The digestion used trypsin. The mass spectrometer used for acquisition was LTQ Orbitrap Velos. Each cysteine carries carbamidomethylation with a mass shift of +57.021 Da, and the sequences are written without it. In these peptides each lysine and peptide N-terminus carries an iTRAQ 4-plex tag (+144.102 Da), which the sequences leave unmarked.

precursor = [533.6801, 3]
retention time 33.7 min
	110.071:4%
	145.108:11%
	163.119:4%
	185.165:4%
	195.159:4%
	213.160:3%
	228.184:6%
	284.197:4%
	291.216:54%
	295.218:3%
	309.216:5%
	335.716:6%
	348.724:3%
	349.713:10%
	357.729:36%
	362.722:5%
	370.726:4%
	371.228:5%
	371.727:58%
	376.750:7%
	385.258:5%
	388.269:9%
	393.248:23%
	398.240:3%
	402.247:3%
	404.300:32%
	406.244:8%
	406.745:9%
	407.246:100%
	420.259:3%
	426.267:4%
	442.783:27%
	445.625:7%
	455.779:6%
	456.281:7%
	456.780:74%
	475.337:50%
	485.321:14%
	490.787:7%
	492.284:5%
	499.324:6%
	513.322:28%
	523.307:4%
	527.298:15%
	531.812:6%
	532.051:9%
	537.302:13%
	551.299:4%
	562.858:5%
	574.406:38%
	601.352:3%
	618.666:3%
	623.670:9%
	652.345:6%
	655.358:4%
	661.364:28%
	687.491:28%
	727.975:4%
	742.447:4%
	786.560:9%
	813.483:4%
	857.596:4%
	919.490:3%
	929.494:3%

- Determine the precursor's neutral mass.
  (m/z − 1.00728) × 3 = 1598.018 Da.

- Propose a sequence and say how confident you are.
  * SKTHAVLVALK, probability 99%

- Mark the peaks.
  y1 +K (291.216); y2 +L (404.300); y3 +A (475.337); y4 +V (574.406); y5 +L (687.491); y6 +V (786.560); y7 +A (857.596); b4 (742.447); b4++ (371.727); b5 +A (813.483); b5++ (407.246); b6++ +V (456.780); b7++ +L (513.322); b8++ +V (562.858); b4-H2O++ (362.722); b5-H2O++ (398.240); VL-CO internal (185.165); VL internal (213.160); AVL internal (284.197); H immonium (110.071); cleaved tag (145.108)